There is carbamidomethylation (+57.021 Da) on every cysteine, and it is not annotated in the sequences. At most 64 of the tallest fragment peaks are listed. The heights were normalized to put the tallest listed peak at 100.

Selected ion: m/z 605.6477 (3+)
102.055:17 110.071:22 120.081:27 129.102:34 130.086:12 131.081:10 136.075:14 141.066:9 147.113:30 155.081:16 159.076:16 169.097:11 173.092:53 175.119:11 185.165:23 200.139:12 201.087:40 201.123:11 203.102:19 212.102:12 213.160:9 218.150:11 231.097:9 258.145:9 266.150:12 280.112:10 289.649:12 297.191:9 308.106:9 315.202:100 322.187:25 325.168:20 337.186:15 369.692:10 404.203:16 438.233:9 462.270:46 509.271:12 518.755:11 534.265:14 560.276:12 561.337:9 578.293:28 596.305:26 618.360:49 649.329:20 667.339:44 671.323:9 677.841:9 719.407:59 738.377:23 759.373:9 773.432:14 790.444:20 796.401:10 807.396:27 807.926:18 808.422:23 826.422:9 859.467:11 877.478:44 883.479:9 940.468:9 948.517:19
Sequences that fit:
#1 AEPPAATASAASATGVFPAK, firm
Calculated monoisotopic mass: 1813.9210 Da
Bonds covered: 11 of 19
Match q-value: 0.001
Protein match: Cardiotrophin-1 (CTF1, Q16619)
Protein positions: 152-171
Observed mass: 1813.921 Da
Order not shown by the fragments: A1-E2, P3-A10
Identified fragments: {"102.055": "E immonium", "120.081": "F immonium", "129.102": "y1-H2O", "130.086": "y1-NH3", "131.081": "internal AS-CO", "141.066": "internal AS-H2O", "147.113": "y1", "159.076": "internal AS", "169.097": "internal PA", "173.092": "a2", "200.139": "y2-H2O", "201.087": "b2", "201.123": "y2-NH3", "218.150": "y2", "258.145": "internal TGV", "266.150": "internal PPA", "297.191": "y3-H2O", "315.202": "y3", "337.186": "internal PPAA", "438.233": "internal PPAAT", "462.270": "y4", "509.271": "internal PPAATA", "561.337": "y5", "618.360": "y6", "719.407": "y7", "790.444": "y8", "807.926": "y18++", "808.422": "y18++ isotope", "859.467": "y9-H2O", "877.478": "y9", "948.517": "y10"}

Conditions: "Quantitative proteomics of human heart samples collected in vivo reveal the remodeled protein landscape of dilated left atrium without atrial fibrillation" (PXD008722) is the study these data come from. Origin (species): Homo sapiens. Conditions of this sample: material: right atrium biopsy; clinical group: mitral valve regurgitation; fraction: 12. Enzyme used for proteolysis: trypsin. Run on Q Exactive, fragmented with HCD.